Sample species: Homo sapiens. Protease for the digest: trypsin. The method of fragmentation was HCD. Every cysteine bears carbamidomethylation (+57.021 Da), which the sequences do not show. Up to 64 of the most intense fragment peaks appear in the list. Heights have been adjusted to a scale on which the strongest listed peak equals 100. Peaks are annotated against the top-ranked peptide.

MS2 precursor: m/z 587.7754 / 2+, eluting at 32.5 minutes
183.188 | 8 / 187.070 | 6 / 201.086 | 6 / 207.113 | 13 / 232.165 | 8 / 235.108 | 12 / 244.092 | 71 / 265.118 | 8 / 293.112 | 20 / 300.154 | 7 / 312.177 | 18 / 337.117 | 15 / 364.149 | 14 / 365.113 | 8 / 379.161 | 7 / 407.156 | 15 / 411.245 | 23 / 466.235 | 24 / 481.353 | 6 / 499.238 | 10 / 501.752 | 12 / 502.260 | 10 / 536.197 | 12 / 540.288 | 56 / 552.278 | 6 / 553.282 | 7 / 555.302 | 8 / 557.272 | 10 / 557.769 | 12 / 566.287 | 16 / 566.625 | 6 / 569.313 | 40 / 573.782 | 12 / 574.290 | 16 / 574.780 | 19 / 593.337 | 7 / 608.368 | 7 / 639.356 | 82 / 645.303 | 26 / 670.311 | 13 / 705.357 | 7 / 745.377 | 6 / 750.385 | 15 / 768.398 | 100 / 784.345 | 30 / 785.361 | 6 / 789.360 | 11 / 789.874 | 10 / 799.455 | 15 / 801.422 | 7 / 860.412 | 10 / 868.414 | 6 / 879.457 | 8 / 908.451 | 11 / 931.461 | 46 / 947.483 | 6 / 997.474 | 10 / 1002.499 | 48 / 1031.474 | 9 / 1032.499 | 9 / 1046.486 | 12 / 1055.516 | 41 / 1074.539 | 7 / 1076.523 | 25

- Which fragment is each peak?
  m/z 312.177: y2 +HR
m/z 411.245: y3 +V
m/z 540.288: y4 +E
m/z 639.356: y5 +V
m/z 768.398: y6 +E
m/z 931.461: y7 +Y
m/z 466.235: y7^2+
m/z 1002.499: y8 +A
m/z 501.752: y8^2+
m/z 244.092: b2 +(+43.01)-EA
m/z 407.156: b3 +Y
m/z 536.197: b4 +E
m/z 750.385: y6-18
m/z 379.161: a3
m/z 207.113: int. AY-28
m/z 235.108: int. AY
m/z 265.118: int. YE-28
m/z 293.112: int. YE
m/z 364.149: int. AYE

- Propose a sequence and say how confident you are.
  - (+43.01)-EAYEVEVHR - near certain, 99%

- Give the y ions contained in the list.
  y2, y3, y4, y5, y6, y7 and y8.

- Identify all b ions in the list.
  b2, b3 and b4.

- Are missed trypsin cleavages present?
  Missed sites: 0.